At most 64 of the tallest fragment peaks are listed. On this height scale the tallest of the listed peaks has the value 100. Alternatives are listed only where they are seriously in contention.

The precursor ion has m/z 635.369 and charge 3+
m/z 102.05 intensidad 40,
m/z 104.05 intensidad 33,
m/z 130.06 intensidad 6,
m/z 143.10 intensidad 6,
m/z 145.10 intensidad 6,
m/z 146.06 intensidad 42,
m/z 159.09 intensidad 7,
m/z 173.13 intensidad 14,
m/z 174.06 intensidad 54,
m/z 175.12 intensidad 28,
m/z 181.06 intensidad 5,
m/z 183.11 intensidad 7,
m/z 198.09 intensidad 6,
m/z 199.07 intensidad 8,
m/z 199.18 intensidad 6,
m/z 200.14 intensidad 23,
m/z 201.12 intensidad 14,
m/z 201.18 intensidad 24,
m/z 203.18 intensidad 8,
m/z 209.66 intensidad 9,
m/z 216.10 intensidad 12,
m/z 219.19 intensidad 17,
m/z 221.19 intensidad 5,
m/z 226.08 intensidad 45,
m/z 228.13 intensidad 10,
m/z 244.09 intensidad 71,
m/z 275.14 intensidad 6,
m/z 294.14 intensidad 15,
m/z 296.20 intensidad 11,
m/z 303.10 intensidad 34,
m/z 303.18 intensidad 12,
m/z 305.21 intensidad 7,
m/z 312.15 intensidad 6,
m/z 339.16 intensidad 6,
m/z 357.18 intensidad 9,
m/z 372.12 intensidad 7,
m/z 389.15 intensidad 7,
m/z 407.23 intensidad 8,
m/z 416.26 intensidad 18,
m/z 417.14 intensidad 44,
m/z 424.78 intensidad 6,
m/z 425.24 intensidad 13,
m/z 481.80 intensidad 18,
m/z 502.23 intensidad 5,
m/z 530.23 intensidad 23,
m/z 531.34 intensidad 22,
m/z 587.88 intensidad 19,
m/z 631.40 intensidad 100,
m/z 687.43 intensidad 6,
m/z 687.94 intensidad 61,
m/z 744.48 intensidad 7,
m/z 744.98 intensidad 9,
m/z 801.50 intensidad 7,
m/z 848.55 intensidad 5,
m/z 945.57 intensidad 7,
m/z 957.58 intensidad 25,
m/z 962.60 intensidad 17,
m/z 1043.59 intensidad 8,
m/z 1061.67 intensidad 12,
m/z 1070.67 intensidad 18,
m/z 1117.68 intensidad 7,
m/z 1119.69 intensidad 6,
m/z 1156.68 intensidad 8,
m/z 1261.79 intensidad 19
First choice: [Acetyl]-MENLISLVNK[iTRAQ8plex]LQR [99%]
Calculated mass: 1903.0868 Da; Explained intensity: 77%; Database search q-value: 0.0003
Annotation: y1 at 175.12, y2 at 303.18, y3 at 416.26, y4 at 848.55, y4++ at 424.78, y5 at 962.60, y5++ at 481.80, y6 at 1061.67, y6++ at 531.34, y7++ at 587.88, y8 at 1261.79, y8++ at 631.40, y9++ at 687.94, y10++ at 744.48, y11++ at 801.50, b1 at 174.06, b2 at 303.10, b3 at 417.14, b4 at 530.23, y5-NH3 at 945.57, a1 at 146.06, a3 at 389.15, a4 at 502.23, int IS-CO at 173.13, int IS-H2O at 183.11, int NL-CO at 200.14, int IS at 201.12, int EN-CO at 216.10, int EN-H2O at 226.08, int NL at 228.13, int EN at 244.09, int ENL-H2O at 339.16, int ENL at 357.18, imm(E) at 102.05, imm(M) at 104.05, tag ion at 305.21, y10++ M+1 at 744.98

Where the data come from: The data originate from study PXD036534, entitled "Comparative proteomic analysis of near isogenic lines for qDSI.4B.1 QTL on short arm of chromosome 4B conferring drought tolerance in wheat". The sample is from Triticum aestivum. Near-isogenic wheat lines differing at the drought tolerance QTL qDSI.4B.1 on chromosome 4BS (tolerant versus susceptible isolines) were grown under well-watered or drought stress conditions, and flag leaves were sampled 7 days after anthesis. Leaf proteomes were compared by iTRAQ 8-plex labelling to find proteins behind the tolerance, with three biological replicates. The sample: strain: near-isogenic line pair qDSI.4B.1-8; material: flag leaf; time: 7 days after anthesis; fraction: 8. Proteins were digested with trypsin. Acquisition was done on Q Exactive HF.